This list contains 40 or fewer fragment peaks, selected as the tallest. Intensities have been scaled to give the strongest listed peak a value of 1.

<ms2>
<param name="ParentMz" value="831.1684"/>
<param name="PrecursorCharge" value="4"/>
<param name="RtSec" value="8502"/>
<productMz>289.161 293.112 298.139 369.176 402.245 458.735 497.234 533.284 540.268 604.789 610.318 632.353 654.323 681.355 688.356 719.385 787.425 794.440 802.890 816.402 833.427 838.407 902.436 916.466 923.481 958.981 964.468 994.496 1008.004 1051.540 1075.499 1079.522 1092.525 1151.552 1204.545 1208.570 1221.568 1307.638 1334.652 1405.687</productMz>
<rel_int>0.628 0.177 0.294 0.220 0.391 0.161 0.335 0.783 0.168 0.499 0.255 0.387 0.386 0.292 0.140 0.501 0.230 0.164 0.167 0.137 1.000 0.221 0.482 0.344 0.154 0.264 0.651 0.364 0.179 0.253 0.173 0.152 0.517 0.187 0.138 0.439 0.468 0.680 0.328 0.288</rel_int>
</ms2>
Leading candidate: HKGFAFVEYEVPEAAQLALEQMNSVMLGGR [firm, 99%]
Monoisotopic mass: 3320.6322 Da
Share of listed intensity explained: 94%
Bonds covered: 20 of 29
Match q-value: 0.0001
Measured neutral mass: 3320.644 Da
Stretches of unproven order: H1-F6, P12-A14, G28-R30
Peak annotations: 289.161 = y3; 293.112 = int EY; 298.139 = int PEA; 369.176 = int PEAA; 402.245 = y4; 458.735 = b8^2+; 497.234 = int PEAAQ; 533.284 = y5; 540.268 = b9^2+; 604.789 = b10^2+; 610.318 = int PEAAQL; 632.353 = y6; 654.323 = b11^2+; 688.356 = b6; 719.385 = y7; 787.425 = b7; 802.890 = b14^2+; 816.402 = y8-NH3; 833.427 = y8; 838.407 = b15^2+; 902.436 = b16^2+; 916.466 = b8; 958.981 = b17^2+; 964.468 = y9; 994.496 = b18^2+; 1008.004 = y19^2+; 1051.540 = a9; 1075.499 = y10-NH3; 1079.522 = b9; 1092.525 = y10; 1204.545 = y11-NH3; 1208.570 = b10; 1221.568 = y11; 1307.638 = b11; 1334.652 = y12; 1405.687 = y13

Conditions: Species listed for the study: Homo sapiens and Mus musculus. Enzyme used for proteolysis: trypsin. Measurements were performed with Q Exactive as the instrument.